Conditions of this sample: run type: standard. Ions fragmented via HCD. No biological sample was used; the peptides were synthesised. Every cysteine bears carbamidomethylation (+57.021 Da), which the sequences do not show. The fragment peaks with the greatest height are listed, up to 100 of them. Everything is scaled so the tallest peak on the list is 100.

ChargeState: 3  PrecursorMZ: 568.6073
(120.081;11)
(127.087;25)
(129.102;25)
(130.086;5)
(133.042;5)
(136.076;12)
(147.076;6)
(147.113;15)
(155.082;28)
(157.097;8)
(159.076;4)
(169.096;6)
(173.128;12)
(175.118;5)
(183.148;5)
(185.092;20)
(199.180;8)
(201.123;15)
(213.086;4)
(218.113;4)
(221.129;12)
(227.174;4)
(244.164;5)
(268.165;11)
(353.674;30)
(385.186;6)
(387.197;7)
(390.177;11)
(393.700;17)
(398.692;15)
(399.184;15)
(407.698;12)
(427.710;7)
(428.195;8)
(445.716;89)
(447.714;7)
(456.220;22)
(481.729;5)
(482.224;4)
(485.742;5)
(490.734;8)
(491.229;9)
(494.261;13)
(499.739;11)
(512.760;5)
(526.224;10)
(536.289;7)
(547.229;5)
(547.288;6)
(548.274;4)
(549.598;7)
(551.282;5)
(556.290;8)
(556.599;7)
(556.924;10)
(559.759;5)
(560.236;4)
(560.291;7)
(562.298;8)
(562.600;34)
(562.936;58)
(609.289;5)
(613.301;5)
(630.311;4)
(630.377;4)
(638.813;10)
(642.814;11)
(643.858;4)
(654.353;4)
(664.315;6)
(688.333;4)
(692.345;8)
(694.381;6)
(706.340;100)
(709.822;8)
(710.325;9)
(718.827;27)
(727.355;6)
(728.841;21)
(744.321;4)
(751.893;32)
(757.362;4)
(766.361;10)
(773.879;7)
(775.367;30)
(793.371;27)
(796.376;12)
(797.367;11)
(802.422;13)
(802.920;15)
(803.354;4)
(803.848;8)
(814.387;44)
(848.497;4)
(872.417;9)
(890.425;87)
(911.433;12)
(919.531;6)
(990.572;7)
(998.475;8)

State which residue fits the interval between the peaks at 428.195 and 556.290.
The peaks are 128.095 apart, matching lysine (K) with residue mass 128.095.

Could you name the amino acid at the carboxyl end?
Lysine, i.e. K.

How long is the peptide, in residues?
It contains 16 residues.

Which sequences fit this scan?
1. GPLCKNGSPSPDFAEK: secure

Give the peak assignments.
120.081 = Imm-F, 127.087 = a2, 129.102 = y1-H2O, 130.086 = y1-NH3, 133.042 = Imm-C(cam), 147.113 = y1, 155.082 = b2, 157.097 = int(SP-CO), 185.092 = int(SP), 213.086 = int(PD), 268.165 = b3, 353.674 = y6^2, 387.197 = int(KNGS), 398.692 = b8-H2O^2, 399.184 = b8-NH3^2, 407.698 = b8^2, 428.195 = b4, 445.716 = y8^2, 447.714 = b9-NH3^2, 456.220 = b9^2, 490.734 = b10-H2O^2, 491.229 = b10-NH3^2, 494.261 = y4, 499.739 = b10^2, 549.598 = y15^3, 556.290 = b5, 560.236 = int(PDFAE), 562.600 = parent-H2O^3, 562.936 = parent-NH3^3, 609.289 = y5, 638.813 = y12^2, 688.333 = y6-H2O, 706.340 = y6, 709.822 = y13-H2O^2, 710.325 = b7-NH3, 718.827 = y13^2, 727.355 = b7, 766.361 = y14-H2O^2, 775.367 = y14^2, 793.371 = y7, 796.376 = b8-H2O, 797.367 = b8-NH3, 814.387 = b8, 872.417 = y8-H2O, 890.425 = y8, 911.433 = b9, 998.475 = b10